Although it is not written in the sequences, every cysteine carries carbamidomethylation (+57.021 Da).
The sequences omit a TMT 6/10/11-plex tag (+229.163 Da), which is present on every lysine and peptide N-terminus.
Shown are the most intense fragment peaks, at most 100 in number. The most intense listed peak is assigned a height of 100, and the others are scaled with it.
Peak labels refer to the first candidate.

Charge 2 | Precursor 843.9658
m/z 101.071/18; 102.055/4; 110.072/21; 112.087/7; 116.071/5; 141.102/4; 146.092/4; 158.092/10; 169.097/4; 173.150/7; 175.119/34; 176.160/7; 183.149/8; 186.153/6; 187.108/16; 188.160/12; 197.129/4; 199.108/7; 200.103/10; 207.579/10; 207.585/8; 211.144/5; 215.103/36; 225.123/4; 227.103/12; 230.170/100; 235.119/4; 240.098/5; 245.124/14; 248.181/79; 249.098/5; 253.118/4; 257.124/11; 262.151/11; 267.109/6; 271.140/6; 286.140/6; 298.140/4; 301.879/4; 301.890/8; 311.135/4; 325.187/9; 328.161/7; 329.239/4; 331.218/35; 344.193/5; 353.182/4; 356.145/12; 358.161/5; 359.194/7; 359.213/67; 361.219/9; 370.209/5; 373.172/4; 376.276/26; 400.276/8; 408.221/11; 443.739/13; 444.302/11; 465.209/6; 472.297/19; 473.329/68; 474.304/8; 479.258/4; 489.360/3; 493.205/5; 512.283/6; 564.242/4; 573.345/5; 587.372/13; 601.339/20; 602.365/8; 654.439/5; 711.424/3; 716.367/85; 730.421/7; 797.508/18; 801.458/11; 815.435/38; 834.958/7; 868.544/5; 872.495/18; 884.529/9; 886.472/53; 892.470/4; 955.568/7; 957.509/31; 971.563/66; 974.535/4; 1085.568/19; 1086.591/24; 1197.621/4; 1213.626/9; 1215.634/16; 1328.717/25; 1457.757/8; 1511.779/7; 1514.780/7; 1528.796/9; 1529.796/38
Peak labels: 175.119 [y1 +R] | 262.151 [y2 +S] | 361.219 [y3 +V] | 474.304 [y4 +L] | 602.365 [y5 +Q] | 730.421 [y6 +Q] | 801.458 [y7 +A] | 872.495 [y8 +A] | 971.563 [y9 +V] | 1086.591 [y10 +D] | 1215.634 [y11 +E] | 1328.717 [y12 +L] | 359.213 [b1 +E] | 472.297 [b2 +L] | 601.339 [b3 +E] | 716.367 [b4 +D] | 815.435 [b5 +V] | 886.472 [b6 +A] | 957.509 [b7 +A] | 1085.568 [b8 +Q] | 1213.626 [b9 +Q] | 158.092 [y1-NH3] | 245.124 [y2-NH3] | 344.193 [y3-NH3] | 1197.621 [y11-H2O] | 331.218 [a1] | 444.302 [a2] | 573.345 [a3] | 834.958 [p-H2O++] | 169.097 [int VS-H2O] | 187.108 [int VS] | 200.103 [int AQ] | 215.103 [int DV] | 257.124 [int QQ] | 271.140 [int AAQ] | 286.140 [int DVA] | 328.161 [int AQQ] | 358.161 [int LED] | 370.209 [int QQL] | 101.071 [imm Q] | 102.055 [imm E] | 112.087 [imm R-NH3] | 230.170 [cleaved tag]
Peptide: ELEDVAAQQLVSR, 0.99
PTMs: only the fixed ones | Mass error: +1.2 ppm | Bonds covered: 12 of 12 | Protein match: PGC-1 and ERR-induced regulator in muscle protein 1 (Perm1, Q149B8) | Protein positions: 75-87 | Protein's organism: Mus musculus | Order not shown by the fragments: none

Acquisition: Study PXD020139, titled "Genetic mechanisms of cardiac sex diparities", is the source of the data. Material from Mus musculus was analysed. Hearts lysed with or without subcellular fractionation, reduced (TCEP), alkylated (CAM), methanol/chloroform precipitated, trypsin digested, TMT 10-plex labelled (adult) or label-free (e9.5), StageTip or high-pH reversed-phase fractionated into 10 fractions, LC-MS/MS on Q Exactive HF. Conditions of this sample: material: heart; mixed conditions: sexes and strains or genotypes in one TMT set; fraction: 3. Protein digestion was performed with trypsin. MS/MS on Q Exactive HF, fragmentation by HCD.